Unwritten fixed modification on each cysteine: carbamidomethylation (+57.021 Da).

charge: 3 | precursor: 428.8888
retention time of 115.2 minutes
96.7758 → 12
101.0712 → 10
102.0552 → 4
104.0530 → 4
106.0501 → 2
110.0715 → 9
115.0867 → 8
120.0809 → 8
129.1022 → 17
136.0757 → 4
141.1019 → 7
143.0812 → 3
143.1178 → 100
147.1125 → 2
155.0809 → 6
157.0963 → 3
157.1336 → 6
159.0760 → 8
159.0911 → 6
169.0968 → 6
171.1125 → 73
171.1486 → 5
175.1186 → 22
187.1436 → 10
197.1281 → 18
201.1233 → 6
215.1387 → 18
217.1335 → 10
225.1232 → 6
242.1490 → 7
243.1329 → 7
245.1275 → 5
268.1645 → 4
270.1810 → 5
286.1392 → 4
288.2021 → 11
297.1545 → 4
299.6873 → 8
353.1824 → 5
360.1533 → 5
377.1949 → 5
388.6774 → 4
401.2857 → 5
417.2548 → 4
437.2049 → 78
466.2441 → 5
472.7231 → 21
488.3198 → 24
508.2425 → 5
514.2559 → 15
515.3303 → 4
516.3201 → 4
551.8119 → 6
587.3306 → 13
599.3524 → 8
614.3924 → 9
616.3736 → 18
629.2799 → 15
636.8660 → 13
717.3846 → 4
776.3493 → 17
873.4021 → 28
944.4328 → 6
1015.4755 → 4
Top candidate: AVVAAPFDHMAR, 99%
Chemical formula: C57H89N17O15S
Error: +0.1 ppm
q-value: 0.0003
Specificity: one end was not made by the enzyme
Peak annotations:
- imm M, 104.0530
- imm H, 110.0715
- internal AA-CO, 115.0867
- imm F, 120.0809
- internal AP-CO, 141.1019
- internal AA, 143.0812
- a2, 143.1178
- internal AP, 169.0968
- b2, 171.1125
- y1, 175.1186
- internal PF-CO, 217.1335
- internal VAA, 242.1490
- internal PF, 245.1275
- b3, 270.1810
- internal PFD, 360.1533
- y3, 377.1949
- y6(2+), 388.6774
- y7(2+), 437.2049
- y8(2+), 472.7231
- y9(2+), 508.2425
- y4, 514.2559
- y5, 629.2799
- y6, 776.3493
- y7, 873.4021
- y8, 944.4328
- y9, 1015.4755

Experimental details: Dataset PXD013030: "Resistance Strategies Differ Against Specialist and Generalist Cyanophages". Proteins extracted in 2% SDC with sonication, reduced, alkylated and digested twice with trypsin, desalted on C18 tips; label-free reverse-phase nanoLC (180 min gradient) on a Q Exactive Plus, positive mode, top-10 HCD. Recorded for this sample: organism: Synechococcus; treatment: cyanophage infection. Proteins were digested with trypsin. The technique used to fragment the peptides was HCD.